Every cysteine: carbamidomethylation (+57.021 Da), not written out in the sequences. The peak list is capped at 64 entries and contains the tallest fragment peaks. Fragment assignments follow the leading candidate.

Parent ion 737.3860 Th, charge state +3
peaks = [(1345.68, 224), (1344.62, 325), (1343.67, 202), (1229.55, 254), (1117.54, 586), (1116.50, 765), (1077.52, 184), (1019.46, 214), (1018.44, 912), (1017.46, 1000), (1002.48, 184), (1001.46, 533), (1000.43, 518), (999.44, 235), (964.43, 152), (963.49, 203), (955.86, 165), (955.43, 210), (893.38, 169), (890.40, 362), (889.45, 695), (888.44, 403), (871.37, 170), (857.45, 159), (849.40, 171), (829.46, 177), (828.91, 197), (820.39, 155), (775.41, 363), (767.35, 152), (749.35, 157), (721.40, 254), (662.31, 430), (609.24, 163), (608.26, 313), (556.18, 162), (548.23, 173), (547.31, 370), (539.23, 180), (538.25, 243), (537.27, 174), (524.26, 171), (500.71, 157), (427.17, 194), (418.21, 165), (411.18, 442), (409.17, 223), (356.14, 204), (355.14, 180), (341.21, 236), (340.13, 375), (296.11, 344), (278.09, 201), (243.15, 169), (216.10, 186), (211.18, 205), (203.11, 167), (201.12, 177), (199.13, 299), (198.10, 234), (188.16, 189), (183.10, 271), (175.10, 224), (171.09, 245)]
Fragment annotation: y_1 +R = 175.10, y_3 +KD = 418.21, y_4 +E = 547.31, y_5 +D = 662.31, y_6 +L = 775.41, y_7 +N = 889.45, y_8 +Q = 1017.46, y_9 +V = 1116.50, y_10 +L = 1229.55, y_11 +N = 1343.67, y_14++ +ALQ = 828.91, y_15++ +E = 893.38, b_2 +QS = 216.10, y_8-H2O = 999.44, y_8-NH3 = 1000.43, b_2-H2O = 198.10, b_2-NH3 = 199.13, b_3-NH3 = 296.11, b_4-NH3 = 409.17, b_5-H2O = 537.27, b_5-NH3 = 538.25, b_6-H2O = 608.26, b_7-H2O = 721.40, b_8-H2O = 849.40, b_9-H2O = 963.49, b_10-NH3 = 1077.52, a_2 = 188.16, y_4 M+1 = 548.23, y_7 M+1 = 890.40, b_9-H2O M+1 = 964.43, y_9 M+1 = 1117.54
Matches:
1) QSPLEALQNLVQNLDEKDR (confidence 0.99)
PTMs: none
Molecular formula: C93H156N28O34
Mass error: +1.0 ppm
Share of listed intensity explained: 55%
Bonds covered: 13 of 18
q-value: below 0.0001
Source protein: FIST C-domain domain-containing protein (Tery_3390, Q10Z33)
Precursor neutral mass: 2209.136 Da

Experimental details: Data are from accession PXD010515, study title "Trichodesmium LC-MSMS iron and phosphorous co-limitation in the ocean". Source species: Trichodesmium erythraeum IMS101. Conditions of this sample: strain: IMS101. The peptides come from proteins digested with trypsin. The experiment used Orbitrap Fusion as its mass spectrometer. Fragment masses are of low resolution, good to about 0.5 m/z.